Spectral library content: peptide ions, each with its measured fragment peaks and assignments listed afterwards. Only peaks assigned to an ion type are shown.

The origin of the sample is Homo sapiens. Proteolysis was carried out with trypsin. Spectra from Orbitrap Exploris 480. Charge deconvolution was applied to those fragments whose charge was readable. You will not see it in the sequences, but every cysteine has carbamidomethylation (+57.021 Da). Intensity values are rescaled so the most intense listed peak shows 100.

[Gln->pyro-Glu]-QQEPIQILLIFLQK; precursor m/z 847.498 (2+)
1) 120.08/15 = Imm-F
2) 129.10/12 = y1-H2O
3) 147.11/12 = y1
4) 183.15/78 = internal PI-CO
5) 211.14/25 = internal PI
6) 212.10/8 = a2
7) 227.10/11 = internal EP
8) 240.10/36 = b2
9) 242.15/10 = internal IQ
10) 258.14/12 = y2-NH3
11) 261.16/8 = internal IF
12) 275.17/14 = y2
13) 339.20/62 = internal PIQ
14) 369.14/10 = b3
15) 388.26/19 = y3
16) 452.29/11 = internal PIQI
17) 466.19/22 = b4
18) 535.32/67 = y4
19) 551.29/26 = a5
20) 579.28/45 = b5
21) 648.40/51 = y5
22) 654.93/9 = y11-NH3++
23) 707.33/16 = b6
24) 761.49/56 = y6
25) 820.42/63 = b7
26) 874.57/100 = y7
27) 933.51/15 = b8
28) 987.66/68 = y8
29) 1098.70/11 = y9-NH3
30) 1115.72/93 = y9
31) 1325.86/78 = y11
Confidence in the match: 0.99